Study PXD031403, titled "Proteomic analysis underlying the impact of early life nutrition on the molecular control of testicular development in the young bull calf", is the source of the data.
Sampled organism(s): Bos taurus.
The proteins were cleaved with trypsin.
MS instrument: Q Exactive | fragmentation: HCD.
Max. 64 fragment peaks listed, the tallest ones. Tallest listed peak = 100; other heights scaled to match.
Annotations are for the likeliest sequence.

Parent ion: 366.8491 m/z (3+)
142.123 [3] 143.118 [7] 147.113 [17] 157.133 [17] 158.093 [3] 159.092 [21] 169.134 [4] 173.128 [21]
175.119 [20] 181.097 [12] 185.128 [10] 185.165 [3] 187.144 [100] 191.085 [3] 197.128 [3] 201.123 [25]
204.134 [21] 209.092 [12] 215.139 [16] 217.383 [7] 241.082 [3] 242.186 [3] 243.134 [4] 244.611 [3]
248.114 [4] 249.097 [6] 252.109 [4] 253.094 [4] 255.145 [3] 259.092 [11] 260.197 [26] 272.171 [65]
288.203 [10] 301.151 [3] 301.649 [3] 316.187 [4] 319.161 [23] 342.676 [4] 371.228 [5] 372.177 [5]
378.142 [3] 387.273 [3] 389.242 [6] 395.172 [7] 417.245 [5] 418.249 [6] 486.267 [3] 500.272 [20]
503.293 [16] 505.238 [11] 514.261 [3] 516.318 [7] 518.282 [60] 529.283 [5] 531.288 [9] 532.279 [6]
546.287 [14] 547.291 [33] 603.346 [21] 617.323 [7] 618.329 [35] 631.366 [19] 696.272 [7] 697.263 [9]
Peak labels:
175.119 → y1
272.171 → y2
158.093 → y1-NH3
255.145 → y2-NH3
Call: LQHEGFDPR (90%)
PTMs: none
Theoretical neutral mass: 1097.5254 Da
Intensity explained: 11%
Backbone bonds with an ion: 2 of 8
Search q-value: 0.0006
Protein: Long-chain fatty acid transport protein 1 (SLC27A1, Q3ZKN0)
Position in protein: 604-612
Taxon: Bos taurus
Observed mass: 1097.525 Da
Order not fixed by the main ion series: L1-D7